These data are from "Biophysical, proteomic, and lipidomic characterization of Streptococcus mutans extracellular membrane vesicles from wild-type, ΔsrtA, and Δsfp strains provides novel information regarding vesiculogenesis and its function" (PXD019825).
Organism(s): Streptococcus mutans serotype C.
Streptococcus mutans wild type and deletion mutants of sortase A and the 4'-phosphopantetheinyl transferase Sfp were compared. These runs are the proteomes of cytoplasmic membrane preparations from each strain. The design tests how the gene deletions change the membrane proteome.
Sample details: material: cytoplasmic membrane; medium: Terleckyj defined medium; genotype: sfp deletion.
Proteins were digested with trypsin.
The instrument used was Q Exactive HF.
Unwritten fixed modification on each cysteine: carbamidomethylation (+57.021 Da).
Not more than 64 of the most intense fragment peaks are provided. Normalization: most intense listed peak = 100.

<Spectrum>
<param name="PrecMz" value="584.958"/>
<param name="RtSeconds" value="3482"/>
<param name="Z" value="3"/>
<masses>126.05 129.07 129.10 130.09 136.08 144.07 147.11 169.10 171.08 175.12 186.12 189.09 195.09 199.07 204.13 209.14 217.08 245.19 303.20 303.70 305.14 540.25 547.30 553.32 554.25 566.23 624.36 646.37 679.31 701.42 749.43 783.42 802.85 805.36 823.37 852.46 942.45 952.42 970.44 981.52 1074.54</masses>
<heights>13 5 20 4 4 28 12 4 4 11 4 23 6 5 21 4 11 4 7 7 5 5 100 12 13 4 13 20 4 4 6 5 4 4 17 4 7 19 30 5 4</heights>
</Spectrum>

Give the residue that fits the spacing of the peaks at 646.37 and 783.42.
The match is histidine (H): gap 137.05, residue mass 137.06.

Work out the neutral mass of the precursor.
(m/z − 1.00728) × 3 = 1751.852 Da.

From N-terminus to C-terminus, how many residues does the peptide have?
The peptide is 16 residues long.

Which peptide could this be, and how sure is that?
HGQNELGSFHVPAFGR
Reliability: 0.99

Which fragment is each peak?
175.12: y1
547.30: y5
646.37: y6
783.42: y7
1074.54: y10
195.09: b2
566.23: b5
679.31: b6
823.37: b8
970.44: b9
554.25: b10^2
305.14: b3-H2O
805.36: b8-H2O
952.42: b9-H2O
169.10: PA internal

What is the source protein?
UDP-N-acetylmuramate--L-alanine ligase (murC, Q8DSP4), residues 258 to 273.